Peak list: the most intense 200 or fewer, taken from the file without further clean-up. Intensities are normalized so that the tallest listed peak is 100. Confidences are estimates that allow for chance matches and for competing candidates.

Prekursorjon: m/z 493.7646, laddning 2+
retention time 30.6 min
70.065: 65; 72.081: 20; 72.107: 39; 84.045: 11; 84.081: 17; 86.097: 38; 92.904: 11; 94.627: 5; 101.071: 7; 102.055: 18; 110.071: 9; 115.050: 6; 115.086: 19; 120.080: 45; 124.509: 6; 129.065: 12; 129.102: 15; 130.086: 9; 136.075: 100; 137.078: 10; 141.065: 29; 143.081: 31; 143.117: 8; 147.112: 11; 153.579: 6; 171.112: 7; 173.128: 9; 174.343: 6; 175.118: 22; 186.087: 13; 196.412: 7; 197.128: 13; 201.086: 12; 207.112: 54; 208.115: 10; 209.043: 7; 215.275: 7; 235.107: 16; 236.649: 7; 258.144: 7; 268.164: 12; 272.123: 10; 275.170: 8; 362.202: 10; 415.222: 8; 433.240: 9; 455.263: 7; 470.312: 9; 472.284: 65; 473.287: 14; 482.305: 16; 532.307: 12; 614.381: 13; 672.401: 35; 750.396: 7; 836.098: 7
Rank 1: GGAESLPLSR
Chance of being right: 99%
Modified residues: none
Formula: C41H71N13O15
Explained intensity: 30%
Cleavages seen: 5 of 9
Protein's organism: Nitrospira moscoviensis
Assigned peaks:
immonium P: 70.065
immonium E-H2O: 84.045
immonium L/I: 86.097
immonium E: 102.055
b2: 115.050
y1: 175.118
b3: 186.087
y4-NH3: 455.263
y4: 472.284
y4 isotope: 473.287
y6: 672.401

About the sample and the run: The biological material was derived from Nitrospira moscoviensis. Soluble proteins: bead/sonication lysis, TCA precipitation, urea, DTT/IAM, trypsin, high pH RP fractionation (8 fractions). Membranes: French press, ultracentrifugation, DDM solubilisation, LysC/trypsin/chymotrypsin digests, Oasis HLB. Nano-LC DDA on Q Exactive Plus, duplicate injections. Conditions of this sample: run type: fraction series; strain: M-1; genome: NZ_CP011801.1; material: cells; medium: NOB mineral salts medium with nitrite; setting: membrane bioreactor, steady state; extract: soluble protein fraction, high pH reversed-phase fractionated; fraction: high pH fraction 8. Proteolytic enzyme: trypsin.